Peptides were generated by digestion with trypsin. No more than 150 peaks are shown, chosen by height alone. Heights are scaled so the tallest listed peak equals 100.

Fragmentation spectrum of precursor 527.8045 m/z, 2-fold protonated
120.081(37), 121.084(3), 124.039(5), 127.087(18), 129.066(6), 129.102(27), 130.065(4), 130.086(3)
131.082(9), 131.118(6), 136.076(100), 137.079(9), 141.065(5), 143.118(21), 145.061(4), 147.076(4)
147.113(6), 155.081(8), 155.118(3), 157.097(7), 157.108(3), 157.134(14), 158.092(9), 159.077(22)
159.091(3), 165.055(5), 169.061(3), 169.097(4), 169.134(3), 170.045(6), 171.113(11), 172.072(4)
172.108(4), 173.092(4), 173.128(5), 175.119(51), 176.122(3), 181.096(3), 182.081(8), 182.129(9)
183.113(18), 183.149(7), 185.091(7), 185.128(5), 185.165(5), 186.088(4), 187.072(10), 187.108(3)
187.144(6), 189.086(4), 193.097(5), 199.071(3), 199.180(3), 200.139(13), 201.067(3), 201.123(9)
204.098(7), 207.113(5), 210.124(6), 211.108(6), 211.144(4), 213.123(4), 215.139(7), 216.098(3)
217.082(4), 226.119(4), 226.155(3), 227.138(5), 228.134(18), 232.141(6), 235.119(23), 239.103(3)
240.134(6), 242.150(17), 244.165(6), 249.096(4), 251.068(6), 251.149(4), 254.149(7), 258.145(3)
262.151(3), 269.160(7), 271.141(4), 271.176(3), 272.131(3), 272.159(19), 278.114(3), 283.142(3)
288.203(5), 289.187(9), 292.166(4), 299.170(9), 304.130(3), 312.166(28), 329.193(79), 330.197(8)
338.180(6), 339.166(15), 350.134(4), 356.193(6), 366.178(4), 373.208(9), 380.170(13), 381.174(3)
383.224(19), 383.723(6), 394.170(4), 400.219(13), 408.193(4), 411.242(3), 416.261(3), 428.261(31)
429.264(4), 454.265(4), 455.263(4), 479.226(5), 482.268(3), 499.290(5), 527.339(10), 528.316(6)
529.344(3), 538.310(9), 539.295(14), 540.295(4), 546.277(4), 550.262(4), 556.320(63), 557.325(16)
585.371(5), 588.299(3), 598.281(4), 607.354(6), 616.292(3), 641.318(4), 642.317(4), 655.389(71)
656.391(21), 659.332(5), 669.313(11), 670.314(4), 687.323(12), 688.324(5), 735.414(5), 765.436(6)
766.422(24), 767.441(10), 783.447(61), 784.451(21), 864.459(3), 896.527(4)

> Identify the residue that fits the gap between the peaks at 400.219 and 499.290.
Peak-to-peak difference 99.071; matches valine (V), residue mass 99.068.

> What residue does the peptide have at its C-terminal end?
Arginine (R)

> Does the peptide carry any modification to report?
None to report.

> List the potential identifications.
{"TGIQVQVPGR": "very high"}

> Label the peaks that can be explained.
m/z 127.087: internal PG-CO
m/z 131.082: a2
m/z 141.065: b2-H2O
m/z 143.118: internal GI-CO
m/z 155.081: internal PG
m/z 157.108: y1-H2O
m/z 158.092: y1-NH3
m/z 159.077: b2
m/z 171.113: internal GI
m/z 175.119: y1
m/z 176.122: y1 isotope
m/z 200.139: internal QV-CO
m/z 228.134: internal QV
m/z 232.141: y2
m/z 242.150: internal IQ
m/z 244.165: a3
m/z 254.149: b3-H2O
m/z 272.159: b3
m/z 299.170: internal GIQ
m/z 312.166: y3-NH3
m/z 329.193: y3
m/z 330.197: y3 isotope
m/z 356.193: internal QVQ
m/z 400.219: b4
m/z 428.261: y4
m/z 429.264: y4 isotope
m/z 455.263: internal QVQV
m/z 499.290: b5
m/z 539.295: y5-NH3
m/z 540.295: y5-NH3 isotope
m/z 556.320: y5
m/z 557.325: y5 isotope
m/z 655.389: y6
m/z 656.391: y6 isotope
m/z 766.422: y7-NH3
m/z 783.447: y7
m/z 784.451: y7 isotope
m/z 896.527: y8

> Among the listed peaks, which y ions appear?
y1, y2, y3, y4, y5, y6, y7 and y8.

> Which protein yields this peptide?
GH18 domain-containing protein (PTSG_04427, F2U8J0, Salpingoeca rosetta), residues 235 to 244.

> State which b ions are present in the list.
b2, b3, b4 and b5.